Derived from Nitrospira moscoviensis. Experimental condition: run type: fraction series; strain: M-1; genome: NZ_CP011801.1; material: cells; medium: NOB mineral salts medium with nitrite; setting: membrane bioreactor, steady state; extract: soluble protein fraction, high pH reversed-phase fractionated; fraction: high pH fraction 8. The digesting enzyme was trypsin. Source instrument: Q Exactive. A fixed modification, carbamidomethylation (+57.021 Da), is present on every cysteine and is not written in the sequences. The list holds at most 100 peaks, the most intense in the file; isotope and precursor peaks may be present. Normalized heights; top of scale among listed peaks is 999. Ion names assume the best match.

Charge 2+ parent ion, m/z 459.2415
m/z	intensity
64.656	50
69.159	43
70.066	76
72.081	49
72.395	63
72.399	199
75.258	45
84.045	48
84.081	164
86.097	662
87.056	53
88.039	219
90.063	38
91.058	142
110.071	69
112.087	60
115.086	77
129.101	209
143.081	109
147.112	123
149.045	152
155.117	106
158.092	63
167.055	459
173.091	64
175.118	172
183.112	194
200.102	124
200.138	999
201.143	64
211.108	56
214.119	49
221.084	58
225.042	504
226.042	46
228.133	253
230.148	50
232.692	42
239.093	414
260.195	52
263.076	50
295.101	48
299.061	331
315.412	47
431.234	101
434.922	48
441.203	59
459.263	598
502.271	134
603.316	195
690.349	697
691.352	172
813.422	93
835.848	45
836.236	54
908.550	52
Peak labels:
y1	175.118
y3	431.234
y4	502.271
y5	603.316
y6	690.349
b2	228.133
y1-NH3	158.092
b2-NH3	211.108
a1	87.056
a2	200.138
internal TA	173.091
internal AQ	200.102
Imm-Q-NH3	84.045
Imm-L/I	86.097
Imm-R-NH3	112.087
a2 iso1	201.143
y6 iso1	691.352
Suggested sequence: NLSTAQQR
How sure: near certain
Could also be: none found
Mods: none
Molecular formula: C36H64N14O14
Share of listed intensity explained: 43%
Bonds covered: 5 of 7
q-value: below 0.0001
From protein: Putative PIN domain protein (NITMOv2_3141, A0A0K2GF04)
Residues: 46-53
Measured neutral mass: 916.468 Da